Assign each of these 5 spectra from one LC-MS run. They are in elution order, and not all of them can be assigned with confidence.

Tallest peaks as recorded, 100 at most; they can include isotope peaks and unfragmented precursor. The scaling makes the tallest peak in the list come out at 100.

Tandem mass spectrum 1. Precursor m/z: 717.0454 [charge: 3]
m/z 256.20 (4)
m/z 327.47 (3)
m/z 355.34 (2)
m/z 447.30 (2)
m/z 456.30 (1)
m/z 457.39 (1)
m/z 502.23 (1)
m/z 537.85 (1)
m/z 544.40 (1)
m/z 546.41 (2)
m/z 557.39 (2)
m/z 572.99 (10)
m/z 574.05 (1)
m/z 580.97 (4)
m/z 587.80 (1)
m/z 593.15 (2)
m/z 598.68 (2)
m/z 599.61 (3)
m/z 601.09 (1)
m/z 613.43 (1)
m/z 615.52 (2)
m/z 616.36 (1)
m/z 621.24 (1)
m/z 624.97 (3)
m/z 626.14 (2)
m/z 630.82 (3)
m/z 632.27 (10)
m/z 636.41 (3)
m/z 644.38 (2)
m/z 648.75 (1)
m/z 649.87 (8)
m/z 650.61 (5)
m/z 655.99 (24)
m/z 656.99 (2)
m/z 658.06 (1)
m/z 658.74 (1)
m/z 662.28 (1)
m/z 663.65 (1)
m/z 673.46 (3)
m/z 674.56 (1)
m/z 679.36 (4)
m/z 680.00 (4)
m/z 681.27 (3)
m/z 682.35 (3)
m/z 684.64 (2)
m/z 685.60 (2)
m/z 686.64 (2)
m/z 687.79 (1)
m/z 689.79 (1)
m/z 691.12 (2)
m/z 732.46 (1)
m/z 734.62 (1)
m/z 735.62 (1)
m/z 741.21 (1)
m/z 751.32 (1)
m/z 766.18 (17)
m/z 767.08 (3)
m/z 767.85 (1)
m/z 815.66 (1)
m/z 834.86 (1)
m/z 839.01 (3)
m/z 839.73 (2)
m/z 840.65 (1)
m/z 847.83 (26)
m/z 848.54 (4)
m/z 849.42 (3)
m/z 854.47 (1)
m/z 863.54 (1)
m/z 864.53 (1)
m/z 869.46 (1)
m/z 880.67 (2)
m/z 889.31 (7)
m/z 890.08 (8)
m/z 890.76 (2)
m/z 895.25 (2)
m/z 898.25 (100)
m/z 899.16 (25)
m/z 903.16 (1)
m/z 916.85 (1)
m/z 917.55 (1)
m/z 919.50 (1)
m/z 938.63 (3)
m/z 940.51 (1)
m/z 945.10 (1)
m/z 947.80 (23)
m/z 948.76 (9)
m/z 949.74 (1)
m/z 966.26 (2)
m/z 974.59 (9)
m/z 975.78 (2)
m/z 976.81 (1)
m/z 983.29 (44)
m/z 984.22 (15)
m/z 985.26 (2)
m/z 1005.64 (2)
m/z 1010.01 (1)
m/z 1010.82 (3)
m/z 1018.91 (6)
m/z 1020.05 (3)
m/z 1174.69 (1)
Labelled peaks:
- 572.99: y10^2+
- 680.00: y12^2+ +VD
- 766.18: y14^2+ +N(+0.98)G
- 847.83: y15^2+ +Y
- 898.25: y16^2+ +T
- 947.80: y17^2+ +V
- 632.27: y17^3+
- 983.29: y18^2+ +A
- 655.99: y18^3+
- 256.20: b3 +LAA
- 355.34: b4 +V
- 1005.64: b10
- 681.27: b13^2+ +NNK
Possible sequences:
- LAAVTYN(+0.98)GVDNNKNKGQLTK - likely
- LAAVTYNGVDNNKN(+0.98)KGQLTK - long shot
- LAAVTYNGVDNN(+0.98)KNKGQLTK - long shot
- LAAVTYNGVDN(+0.98)NKNKGQLTK - long shot
Positional isomers that this scan does not fully resolve.
Protein's organism: Homo sapiens

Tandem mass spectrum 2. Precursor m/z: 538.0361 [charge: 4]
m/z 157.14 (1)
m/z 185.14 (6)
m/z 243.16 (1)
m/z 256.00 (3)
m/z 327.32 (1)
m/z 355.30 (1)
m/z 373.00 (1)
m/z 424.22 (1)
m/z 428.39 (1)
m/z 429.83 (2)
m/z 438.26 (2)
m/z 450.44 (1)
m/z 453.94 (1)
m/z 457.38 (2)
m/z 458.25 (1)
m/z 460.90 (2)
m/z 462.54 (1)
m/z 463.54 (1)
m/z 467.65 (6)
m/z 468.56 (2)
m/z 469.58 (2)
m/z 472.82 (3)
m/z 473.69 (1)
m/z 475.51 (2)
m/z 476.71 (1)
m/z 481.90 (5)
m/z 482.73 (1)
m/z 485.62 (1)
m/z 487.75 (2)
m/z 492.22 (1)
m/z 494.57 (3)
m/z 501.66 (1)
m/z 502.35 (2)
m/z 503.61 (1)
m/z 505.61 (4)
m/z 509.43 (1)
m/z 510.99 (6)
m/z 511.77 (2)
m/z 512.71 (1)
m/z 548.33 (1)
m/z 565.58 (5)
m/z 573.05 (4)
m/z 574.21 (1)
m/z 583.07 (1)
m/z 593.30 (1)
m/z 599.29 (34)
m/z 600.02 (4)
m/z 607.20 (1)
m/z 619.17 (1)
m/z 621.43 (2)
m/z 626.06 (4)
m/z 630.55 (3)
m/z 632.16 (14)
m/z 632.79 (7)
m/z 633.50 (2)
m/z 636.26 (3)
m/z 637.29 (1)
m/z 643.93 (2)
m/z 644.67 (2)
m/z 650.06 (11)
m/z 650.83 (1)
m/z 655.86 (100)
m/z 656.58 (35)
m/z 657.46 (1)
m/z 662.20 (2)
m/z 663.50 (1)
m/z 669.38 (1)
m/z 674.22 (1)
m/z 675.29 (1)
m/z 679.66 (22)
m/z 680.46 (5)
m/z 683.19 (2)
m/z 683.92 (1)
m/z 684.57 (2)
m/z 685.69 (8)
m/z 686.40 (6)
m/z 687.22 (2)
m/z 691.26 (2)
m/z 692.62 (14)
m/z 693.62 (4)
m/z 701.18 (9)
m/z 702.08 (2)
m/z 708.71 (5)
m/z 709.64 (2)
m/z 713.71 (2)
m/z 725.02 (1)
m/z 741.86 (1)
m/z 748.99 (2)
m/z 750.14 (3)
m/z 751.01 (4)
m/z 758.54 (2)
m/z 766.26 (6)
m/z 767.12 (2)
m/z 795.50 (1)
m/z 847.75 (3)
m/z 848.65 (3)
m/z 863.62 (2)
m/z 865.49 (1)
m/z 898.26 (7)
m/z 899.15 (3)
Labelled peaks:
- 573.05: y10^2+
- 630.55: y11^2+ +D
- 599.29: y16^3+
- 632.16: y17^3+ +V
- 655.86: y18^3+ +A
- 185.14: b2 +LA
- 438.26: b5-18
- 650.06: y18-18^3+ or y18-17^3+
- 679.66: y19^3+ or y12^2+
Possible sequences:
- LAAVTYN(+0.98)GVDNNKNKGQLTK - long shot
- LAAVTYNGVDNNKN(+0.98)KGQLTK - long shot
- LAAVTYNGVDN(+0.98)NKNKGQLTK - long shot
- LAAVTYNGVDNN(+0.98)KNKGQLTK - long shot
Positional isomers that this scan does not fully resolve.
Protein's organism: Homo sapiens

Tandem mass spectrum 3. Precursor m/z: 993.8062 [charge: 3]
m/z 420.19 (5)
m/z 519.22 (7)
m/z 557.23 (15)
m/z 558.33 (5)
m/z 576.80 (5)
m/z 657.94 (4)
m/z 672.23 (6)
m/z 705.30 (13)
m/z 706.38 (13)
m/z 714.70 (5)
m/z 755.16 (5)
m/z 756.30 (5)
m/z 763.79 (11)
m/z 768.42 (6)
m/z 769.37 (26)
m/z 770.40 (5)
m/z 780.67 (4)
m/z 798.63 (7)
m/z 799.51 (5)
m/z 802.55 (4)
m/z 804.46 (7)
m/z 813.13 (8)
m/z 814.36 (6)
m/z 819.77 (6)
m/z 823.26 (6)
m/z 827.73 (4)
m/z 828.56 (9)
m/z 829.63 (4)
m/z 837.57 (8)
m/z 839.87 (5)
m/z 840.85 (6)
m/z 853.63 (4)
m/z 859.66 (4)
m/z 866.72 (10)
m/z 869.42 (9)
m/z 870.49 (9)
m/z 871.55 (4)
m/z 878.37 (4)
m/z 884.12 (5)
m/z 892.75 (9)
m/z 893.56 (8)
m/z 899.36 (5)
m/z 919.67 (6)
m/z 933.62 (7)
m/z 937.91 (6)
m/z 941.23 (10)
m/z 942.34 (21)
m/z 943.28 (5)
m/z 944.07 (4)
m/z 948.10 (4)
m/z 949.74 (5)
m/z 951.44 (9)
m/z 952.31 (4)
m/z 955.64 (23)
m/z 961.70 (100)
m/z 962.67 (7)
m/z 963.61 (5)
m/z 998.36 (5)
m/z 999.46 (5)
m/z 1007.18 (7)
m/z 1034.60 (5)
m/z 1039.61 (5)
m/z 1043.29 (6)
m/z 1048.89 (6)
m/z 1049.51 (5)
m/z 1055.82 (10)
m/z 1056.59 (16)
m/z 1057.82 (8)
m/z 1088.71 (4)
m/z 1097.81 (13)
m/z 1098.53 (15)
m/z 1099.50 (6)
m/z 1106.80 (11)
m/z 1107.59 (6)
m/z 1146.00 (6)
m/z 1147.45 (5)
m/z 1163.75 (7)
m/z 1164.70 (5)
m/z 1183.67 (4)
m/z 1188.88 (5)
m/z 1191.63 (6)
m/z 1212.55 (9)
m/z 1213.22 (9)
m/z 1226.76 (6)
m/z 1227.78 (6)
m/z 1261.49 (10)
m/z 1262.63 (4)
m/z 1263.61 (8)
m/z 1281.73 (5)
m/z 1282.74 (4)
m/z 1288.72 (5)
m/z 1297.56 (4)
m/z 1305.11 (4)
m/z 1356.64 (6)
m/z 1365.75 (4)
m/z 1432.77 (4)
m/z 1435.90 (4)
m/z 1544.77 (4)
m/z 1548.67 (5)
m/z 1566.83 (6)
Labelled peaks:
- 557.23: y5
- 768.42: y7 +PN
- 869.42: y8 +T
- 998.36: y9 +E
- 878.37: b9
- 813.13: b15^2+
- 1055.82: b19^2+
- 1106.80: b20^2+ +T
- 1212.55: b22^2+ +PN
- 828.56: b16-98^2+
- 1007.18: b19-98^2+
- 763.79: b15-98^2+ or b14^2+
- 892.75: b17-98^2+ or y24-18^3+
- 942.34: b17^2+ or b18-98^2+
- 558.33: y5 iso1
Possible sequences:
- LGDS(+79.97)SGPALKRSFEVEEVETPNSTPPR - toss-up
- LGDSS(+79.97)GPALKRSFEVEEVETPNSTPPR - long shot
- LGDSSGPALKRS(+79.97)FEVEEVETPNSTPPR - long shot
Positional isomers that this scan does not fully resolve.
Protein's organism: Homo sapiens

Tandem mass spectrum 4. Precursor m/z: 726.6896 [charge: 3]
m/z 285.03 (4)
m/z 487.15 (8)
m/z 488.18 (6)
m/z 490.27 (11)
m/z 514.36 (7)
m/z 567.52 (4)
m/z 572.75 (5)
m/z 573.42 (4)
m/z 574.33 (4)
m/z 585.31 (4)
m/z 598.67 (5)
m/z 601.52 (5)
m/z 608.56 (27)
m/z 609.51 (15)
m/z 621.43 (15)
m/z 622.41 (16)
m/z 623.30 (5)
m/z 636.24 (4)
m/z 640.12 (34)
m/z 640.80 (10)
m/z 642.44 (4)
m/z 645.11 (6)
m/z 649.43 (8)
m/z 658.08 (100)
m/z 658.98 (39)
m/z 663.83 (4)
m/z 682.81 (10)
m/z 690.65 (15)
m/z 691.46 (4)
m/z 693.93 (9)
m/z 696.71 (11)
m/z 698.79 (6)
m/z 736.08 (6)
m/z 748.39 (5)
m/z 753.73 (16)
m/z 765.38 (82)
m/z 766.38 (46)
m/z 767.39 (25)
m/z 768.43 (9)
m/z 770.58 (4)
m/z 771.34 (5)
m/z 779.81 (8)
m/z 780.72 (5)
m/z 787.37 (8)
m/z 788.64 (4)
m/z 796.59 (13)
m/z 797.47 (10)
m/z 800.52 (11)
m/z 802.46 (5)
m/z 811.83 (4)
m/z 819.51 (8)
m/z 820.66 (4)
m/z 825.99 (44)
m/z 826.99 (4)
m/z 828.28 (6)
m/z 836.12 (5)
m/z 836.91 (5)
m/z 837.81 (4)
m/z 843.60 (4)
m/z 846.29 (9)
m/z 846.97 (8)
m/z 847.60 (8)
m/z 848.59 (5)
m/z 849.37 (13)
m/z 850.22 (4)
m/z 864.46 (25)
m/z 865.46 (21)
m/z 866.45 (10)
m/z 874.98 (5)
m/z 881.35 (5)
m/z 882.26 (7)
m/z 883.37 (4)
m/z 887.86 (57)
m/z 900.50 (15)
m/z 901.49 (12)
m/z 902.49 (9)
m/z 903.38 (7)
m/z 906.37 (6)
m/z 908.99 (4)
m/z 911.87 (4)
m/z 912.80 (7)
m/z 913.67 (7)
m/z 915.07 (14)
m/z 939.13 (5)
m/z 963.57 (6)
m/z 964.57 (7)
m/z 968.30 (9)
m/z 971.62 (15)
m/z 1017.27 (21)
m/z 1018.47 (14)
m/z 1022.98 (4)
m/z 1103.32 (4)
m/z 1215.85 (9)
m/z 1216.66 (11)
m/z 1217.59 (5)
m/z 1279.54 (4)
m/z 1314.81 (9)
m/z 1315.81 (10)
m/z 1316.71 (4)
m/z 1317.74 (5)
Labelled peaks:
- 490.27: y4
- 621.43: y5 +M
- 765.38: y7 +GS
- 864.46: y8 +V
- 963.57: y9 +V
- 640.12: y12^2+ +PFA
- 696.71: y13^2+ +L
- 487.15: b5
- 787.37: b8 +N(+0.98)GQ
- 900.50: b9 +L
- 608.56: b12^2+ +PFA
- 1314.81: b13 +V
- 658.08: b13^2+
- 748.39: y7-17
- 585.31: b6-17
- 766.38: y7 iso1
Possible sequences:
- VNAAMN(+0.98)GQLPFAVVGSMDEVK - very likely
- VN(+0.98)AAMNGQLPFAVVGSMDEVK - long shot
Positional isomers that this scan does not fully resolve.
Modified residues: deamidation on N6
Theoretical neutral mass: 2177.0497 Da
Protein's organism: Homo sapiens

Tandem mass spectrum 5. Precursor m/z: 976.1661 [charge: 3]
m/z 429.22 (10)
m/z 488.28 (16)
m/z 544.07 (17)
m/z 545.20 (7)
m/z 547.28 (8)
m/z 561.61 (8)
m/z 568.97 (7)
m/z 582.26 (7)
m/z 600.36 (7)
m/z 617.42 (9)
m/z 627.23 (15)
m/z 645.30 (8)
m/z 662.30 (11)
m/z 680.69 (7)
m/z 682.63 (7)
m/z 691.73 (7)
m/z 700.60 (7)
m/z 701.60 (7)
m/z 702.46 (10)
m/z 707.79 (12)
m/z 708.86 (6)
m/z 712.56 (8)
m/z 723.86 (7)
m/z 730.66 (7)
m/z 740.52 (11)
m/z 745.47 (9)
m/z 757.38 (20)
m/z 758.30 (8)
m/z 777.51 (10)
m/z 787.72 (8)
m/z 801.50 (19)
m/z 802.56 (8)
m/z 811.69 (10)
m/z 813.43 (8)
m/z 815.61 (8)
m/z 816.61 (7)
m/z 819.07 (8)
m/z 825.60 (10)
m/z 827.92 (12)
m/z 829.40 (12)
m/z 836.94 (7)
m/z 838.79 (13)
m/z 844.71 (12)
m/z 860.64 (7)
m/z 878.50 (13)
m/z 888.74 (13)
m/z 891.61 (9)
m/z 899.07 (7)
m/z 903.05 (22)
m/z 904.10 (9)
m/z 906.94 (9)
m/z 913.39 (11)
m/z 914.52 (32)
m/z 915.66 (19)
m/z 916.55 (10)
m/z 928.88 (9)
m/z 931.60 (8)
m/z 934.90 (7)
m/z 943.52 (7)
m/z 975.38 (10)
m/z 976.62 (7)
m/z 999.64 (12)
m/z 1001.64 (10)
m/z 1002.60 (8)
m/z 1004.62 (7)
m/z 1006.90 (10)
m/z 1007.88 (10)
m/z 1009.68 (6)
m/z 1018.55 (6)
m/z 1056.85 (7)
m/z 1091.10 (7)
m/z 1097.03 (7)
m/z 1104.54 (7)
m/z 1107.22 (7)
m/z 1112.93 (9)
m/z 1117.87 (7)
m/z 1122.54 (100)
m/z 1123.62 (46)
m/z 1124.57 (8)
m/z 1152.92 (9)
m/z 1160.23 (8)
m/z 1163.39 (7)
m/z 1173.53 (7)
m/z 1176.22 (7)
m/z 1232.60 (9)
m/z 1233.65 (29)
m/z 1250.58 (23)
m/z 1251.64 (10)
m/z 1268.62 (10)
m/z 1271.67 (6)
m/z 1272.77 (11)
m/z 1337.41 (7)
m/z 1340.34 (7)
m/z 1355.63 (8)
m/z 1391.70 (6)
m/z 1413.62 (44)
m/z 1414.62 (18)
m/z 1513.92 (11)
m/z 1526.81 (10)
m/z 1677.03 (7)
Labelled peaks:
- 547.28: y5
- 662.30: y6 +D
- 777.51: y7 +D
- 878.50: y8 +T
- 488.28: y9^2+ +P
- 1122.54: y10 +F
- 1250.58: y11 +Q
- 1413.62: y12 +Y
- 1526.81: y13 +I
- 827.92: y14^2+ +Q
- 1006.90: y18^2+
- 1112.93: y20^2+ +LV
- 702.46: b6
- 815.61: b7 +L
- 914.52: b8 +V
- 1001.64: b9 +S
- 1173.53: b11 +N(+0.98)G
- 1272.77: b12 +V
- 1513.92: b14 +QI
- 757.38: b14^2+
- 1677.03: b15 +Y
- 903.05: b16^2+ +Q
- 645.30: y6-17
- 1232.60: y11-18
- 915.66: b8 iso1
- 1123.62: y10 iso1
- 1251.64: y11 iso1
- 1414.62: y12 iso1
Possible sequences:
- IKLMSELVSN(+0.98)GVQIYQFPTDDDTIAK - very likely
Modified residues: deamidation on N10
Theoretical neutral mass: 2925.4681 Da
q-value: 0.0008
Protein's organism: Homo sapiens

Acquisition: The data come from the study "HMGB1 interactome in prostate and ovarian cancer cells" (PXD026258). In terms of species, the sample is from Homo sapiens. Cell lysates or nuclear/cytoplasmic extracts immunoprecipitated with anti-HMGB1, anti-THOC5 or IgG crosslinked to Protein G Dynabeads; on-bead trypsin digestion; nanoLC (PepMap C18, 120 min gradient) on Orbitrap Velos, top-10 DDA with ion trap MS/MS. Experimental condition: material: cancer cells. Proteins were proteolysed with trypsin. Recorded with CID fragmentation (instrument: LTQ Orbitrap Velos). Fragments were measured at unit resolution, so match them within 0.5 m/z.